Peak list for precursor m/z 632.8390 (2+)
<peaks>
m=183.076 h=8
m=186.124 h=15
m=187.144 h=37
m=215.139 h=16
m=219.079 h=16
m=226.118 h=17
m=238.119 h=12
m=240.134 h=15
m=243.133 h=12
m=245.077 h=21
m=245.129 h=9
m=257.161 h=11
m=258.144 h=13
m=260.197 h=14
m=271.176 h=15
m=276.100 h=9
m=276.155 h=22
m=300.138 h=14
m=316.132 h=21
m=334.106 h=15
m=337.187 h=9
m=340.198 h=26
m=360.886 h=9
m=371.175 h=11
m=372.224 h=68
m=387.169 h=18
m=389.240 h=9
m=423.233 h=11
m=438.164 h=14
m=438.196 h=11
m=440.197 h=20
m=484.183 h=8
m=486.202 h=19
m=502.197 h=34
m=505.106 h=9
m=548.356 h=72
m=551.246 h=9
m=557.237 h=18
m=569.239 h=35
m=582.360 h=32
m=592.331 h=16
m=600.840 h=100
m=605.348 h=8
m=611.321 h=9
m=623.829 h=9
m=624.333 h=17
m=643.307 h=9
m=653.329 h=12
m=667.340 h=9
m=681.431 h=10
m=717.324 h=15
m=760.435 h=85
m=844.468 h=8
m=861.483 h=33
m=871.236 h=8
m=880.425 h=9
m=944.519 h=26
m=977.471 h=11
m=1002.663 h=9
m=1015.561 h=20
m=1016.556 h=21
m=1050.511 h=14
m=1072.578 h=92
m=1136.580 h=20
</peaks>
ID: KGAM(+15.99)TPDFIIR, high
PTMs: oxidation on M4
Molecular formula: C56H93N15O16S
Precursor error: -0.9 ppm
Matched intensity: 47%
Bond coverage: 7 of 10
Protein match: Oxidoreductase, short-chain dehydrogenase/reductase family (CT1774, Q8KBL2)
Position in protein: 304-314
Measured neutral mass: 1263.663 Da
Residues whose order the peaks leave open: P6-D7, F8-I9, I10-R11
Peak labels: 186.124 = b2, 240.134 = b3-NH3, 257.161 = b3, 271.176 = y2-NH3, 276.100 = int(GAM(+15.99)), 340.198 = b4-CH4SO, 387.169 = b4-NH3, 548.356 = y4, 600.840 = prec-CH4SO++, 623.829 = prec-H2O++, 653.329 = b7-CH4SO, 717.324 = b7, 760.435 = y6, 861.483 = y7, 944.519 = y8-CH4SO, 977.471 = b9, 1015.561 = y9-CH4SO, 1016.556 = y9-CH4SO iso1, 1072.578 = y10-CH4SO, 1136.580 = y10

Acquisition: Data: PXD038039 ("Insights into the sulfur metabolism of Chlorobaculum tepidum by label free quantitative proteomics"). Sample species: Chlorobaculum tepidum TLS. Sample conditions: material: whole cell lysate; time: 40 hours post incubation. Digestion: trypsin. Note that fragmentation was by HCD.